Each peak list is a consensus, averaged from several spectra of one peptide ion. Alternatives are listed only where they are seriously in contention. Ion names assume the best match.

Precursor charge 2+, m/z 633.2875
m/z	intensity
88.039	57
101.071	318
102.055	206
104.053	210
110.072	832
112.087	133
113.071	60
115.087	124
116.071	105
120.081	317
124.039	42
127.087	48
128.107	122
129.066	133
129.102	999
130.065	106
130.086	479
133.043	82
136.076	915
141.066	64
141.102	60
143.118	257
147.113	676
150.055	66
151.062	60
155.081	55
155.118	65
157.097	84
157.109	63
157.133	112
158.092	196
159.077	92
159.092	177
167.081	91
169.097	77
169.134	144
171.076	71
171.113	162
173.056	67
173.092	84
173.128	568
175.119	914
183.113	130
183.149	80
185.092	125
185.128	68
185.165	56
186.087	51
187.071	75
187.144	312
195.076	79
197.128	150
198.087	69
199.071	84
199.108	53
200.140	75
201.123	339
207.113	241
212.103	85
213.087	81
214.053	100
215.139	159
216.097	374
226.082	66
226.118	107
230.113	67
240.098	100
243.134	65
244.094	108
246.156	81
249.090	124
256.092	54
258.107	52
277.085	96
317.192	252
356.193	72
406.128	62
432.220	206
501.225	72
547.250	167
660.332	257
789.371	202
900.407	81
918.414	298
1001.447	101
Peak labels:
- 175.119: y(1) +R
- 246.156: y(2) +A
- 317.192: y(3) +A
- 432.220: y(4) +D
- 547.250: y(5) +D
- 660.332: y(6) +L
- 789.371: y(7) +E
- 918.414: y(8) +E
- 201.123: b(2) +VT
- 157.109: y(1)-18
- 158.092: y(1)-17
- 900.407: y(8)-18
- 1001.447: y(9)-64
- 183.113: b(2)-18
- 173.128: a(2)
- 258.107: internal DAA
- 406.128: internal M[Oxidation]EE
- 88.039: immonium D
- 102.055: immonium E
- 104.053: immonium M
- 112.087: immonium R-17
Sequences that fit:
* VTM[Oxidation]EELDDAAR (very high)
Elemental formula: C50H84N14O22S
Backbone bonds with an ion: 9 of 10

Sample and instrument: The sample was taken from Escherichia coli. The data were collected using HCD fragmentation.